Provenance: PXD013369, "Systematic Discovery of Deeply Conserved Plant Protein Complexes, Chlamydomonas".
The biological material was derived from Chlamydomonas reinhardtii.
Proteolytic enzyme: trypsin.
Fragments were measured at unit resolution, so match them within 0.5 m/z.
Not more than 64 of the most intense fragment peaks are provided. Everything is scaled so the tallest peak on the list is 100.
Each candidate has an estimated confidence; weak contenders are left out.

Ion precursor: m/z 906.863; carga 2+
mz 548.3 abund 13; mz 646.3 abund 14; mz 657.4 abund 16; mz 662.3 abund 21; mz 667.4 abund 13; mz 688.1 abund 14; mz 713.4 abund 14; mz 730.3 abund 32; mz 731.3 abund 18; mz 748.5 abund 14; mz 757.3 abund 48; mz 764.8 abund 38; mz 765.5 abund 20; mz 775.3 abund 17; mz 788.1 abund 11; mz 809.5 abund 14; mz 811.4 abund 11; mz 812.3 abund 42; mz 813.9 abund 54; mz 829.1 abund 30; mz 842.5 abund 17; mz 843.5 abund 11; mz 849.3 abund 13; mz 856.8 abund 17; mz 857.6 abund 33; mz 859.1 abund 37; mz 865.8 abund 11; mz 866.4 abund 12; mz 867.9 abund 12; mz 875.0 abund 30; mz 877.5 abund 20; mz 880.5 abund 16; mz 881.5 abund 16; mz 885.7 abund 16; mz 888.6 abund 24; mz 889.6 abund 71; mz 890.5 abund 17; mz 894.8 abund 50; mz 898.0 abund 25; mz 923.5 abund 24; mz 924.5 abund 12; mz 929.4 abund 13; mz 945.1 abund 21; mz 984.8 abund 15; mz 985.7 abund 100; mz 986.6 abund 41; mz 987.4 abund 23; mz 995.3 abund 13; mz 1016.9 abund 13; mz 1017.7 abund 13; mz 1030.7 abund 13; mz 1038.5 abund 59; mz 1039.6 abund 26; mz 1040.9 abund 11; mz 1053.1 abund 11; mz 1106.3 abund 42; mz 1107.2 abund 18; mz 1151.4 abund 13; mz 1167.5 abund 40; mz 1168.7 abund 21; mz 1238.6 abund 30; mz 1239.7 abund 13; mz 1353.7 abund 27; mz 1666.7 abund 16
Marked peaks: y4 at 548.3, y5 at 662.3, y6 at 809.5, y7 at 923.5, y8 at 1038.5, y9 at 1167.5, y10 at 1238.6, y11 at 1353.7, y13(2+) at 813.9, b6 at 646.3, b7 at 775.3, b10 at 1151.4, b14 at 1666.7, y12(2+) or b7-H2O at 757.3, precursor-H2O(2+) at 898.0, y7+i at 924.5, y8+i at 1039.6, y9+i at 1168.7, y10+i at 1239.7
Best match: GELC[Carbamidomethyl]DAEDNM[Oxidation]NC[Carbamidomethyl]QLK (very strong, 99%)
Theoretical neutral mass: 1811.7124 Da | Explained intensity: 32% | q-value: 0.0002 | Protein: Small nuclear ribonucleoprotein Sm D3 (CHLRE_10g455300v5, A8I0E2) | Residues: 35-49 | Species: Chlamydomonas reinhardtii | Stretches of unproven order: G1-E2, L3-C4, C12-L14